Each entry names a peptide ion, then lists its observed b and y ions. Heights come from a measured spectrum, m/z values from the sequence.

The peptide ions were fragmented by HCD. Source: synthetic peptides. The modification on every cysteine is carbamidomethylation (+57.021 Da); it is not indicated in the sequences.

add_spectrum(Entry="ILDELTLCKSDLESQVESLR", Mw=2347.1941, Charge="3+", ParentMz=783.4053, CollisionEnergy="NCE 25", peak_mz=np.array([227.1754, 342.2024, 471.2449, 504.2776, 603.3461, 644.8263, 695.8622, 731.4046, 765.8896, 775.8776, 818.4366, 832.4196, 882.9435, 939.4855, 947.4792, 1004.0068, 1061.5203, 1118.0623, 1288.6454]), rel=np.array([27, 5, 14, 18, 18, 14, 5, 5, 9, 18, 27, 23, 41, 23, 14, 18, 100, 18, 5]), ann=["b2+", "b3+", "b4+", "y4+", "y5+", "b11++", "y12++", "y6+", "b13++", "y13++", "y7+", "y14++", "y15++", "y16++", "y8+", "y17++", "y18++", "y19++", "b11+"])

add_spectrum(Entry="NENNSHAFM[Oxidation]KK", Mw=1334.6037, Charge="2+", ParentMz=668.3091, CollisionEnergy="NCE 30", peak_mz=np.array([147.1128, 244.0928, 275.2078, 358.1357, 422.2432, 432.7234, 472.1786, 489.7449, 546.7664, 559.2107, 569.3116, 611.2877, 640.3487, 696.2696, 767.3067, 777.4076, 864.4396, 914.3751, 978.4825, 1061.4105, 1092.5255, 1189.5055]), rel=np.array([34, 25, 12, 8, 13, 2, 3, 4, 32, 4, 12, 17, 100, 12, 13, 19, 16, 7, 12, 11, 17, 3]), ann=["y1+", "b2+", "y2+", "b3+", "y3+", "y7++", "b4+", "y8++", "y9++", "b5+", "y4+", "y10++", "y5+", "b6+", "b7+", "y6+", "y7+", "b8+", "y8+", "b9+", "y9+", "b10+"])

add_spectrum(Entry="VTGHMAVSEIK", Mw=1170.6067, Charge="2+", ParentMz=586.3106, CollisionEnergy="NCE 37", peak_mz=np.array([147.1128, 201.1234, 258.1448, 260.1969, 299.1443, 389.2395, 395.2037, 457.7419, 476.2715, 486.2526, 526.2442, 536.7764, 575.3399, 597.2814, 646.3770, 696.3497, 777.4175, 783.3818, 912.4244, 914.4764, 971.4979, 1025.5084, 1072.5455]), rel=np.array([100, 15, 5, 86, 1, 8, 38, 48, 45, 22, 31, 32, 25, 62, 62, 32, 86, 12, 20, 8, 24, 2, 5]), ann=["y1+", "b2+", "b3+", "y2+", "b6++", "y3+", "b4+", "y8++", "y4+", "y9++", "b5+", "y10++", "y5+", "b6+", "y6+", "b7+", "y7+", "b8+", "b9+", "y8+", "y9+", "b10+", "y10+"])

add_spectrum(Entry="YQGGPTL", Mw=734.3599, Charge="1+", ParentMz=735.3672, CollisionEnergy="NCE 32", peak_mz=np.array([233.1496, 292.1292, 330.2024, 349.1506, 387.2238, 406.1721, 444.2453, 572.3038]), rel=np.array([12, 32, 100, 16, 14, 31, 17, 9]), ann=["y2+", "b2+", "y3+", "b3+", "y4+", "b4+", "y5+", "y6+"])

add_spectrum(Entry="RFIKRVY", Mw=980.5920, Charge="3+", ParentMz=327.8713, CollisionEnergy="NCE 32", peak_mz=np.array([182.0812, 281.1496, 304.1768, 351.2321, 417.2609, 437.2507, 545.3558, 565.3456, 678.4297, 825.4981]), rel=np.array([20, 4, 100, 30, 16, 64, 16, 92, 7, 3]), ann=["y1+", "y2+", "b2+", "b5++", "b3+", "y3+", "b4+", "y4+", "y5+", "y6+"])